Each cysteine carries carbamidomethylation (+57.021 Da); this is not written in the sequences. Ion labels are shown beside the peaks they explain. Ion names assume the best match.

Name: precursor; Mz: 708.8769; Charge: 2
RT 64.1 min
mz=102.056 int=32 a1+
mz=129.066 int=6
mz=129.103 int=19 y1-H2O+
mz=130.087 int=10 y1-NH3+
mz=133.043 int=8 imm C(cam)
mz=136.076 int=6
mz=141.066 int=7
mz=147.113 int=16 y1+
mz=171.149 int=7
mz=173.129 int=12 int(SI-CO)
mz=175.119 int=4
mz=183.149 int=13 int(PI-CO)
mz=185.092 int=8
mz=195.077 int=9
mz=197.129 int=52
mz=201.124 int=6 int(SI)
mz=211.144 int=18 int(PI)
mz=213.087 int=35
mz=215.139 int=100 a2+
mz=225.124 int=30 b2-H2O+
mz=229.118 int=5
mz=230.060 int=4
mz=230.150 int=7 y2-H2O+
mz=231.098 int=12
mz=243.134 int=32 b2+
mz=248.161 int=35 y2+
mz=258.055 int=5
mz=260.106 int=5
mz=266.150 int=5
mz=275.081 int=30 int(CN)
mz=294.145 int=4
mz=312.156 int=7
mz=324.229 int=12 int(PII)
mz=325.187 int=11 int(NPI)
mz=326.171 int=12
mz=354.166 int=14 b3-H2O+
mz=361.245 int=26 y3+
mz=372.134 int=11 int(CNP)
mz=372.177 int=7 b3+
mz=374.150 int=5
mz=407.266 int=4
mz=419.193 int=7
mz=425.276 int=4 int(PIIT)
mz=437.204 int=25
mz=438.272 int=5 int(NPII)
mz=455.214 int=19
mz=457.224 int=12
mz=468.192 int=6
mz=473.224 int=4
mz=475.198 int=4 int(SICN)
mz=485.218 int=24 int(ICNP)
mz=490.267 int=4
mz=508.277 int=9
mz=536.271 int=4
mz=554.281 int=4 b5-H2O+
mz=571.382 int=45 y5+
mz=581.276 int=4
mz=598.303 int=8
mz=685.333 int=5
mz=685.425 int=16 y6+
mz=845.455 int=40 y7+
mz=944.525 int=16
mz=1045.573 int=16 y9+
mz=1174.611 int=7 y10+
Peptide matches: {"ELESICNPIITK": "confident"}
Calculated mass: 1415.7330 Da | Matched intensity: 65% | Bonds covered: 8 of 11 | Order not shown by the fragments: E1-L2, S4-I5, P8-I9

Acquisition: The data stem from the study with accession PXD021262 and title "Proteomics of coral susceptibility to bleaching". Recorded for this sample: organism: Montipora capitata; material: coral tissue and skeletal matrix. The peptides result from digestion with trypsin. Acquisition: HCD on Q Exactive.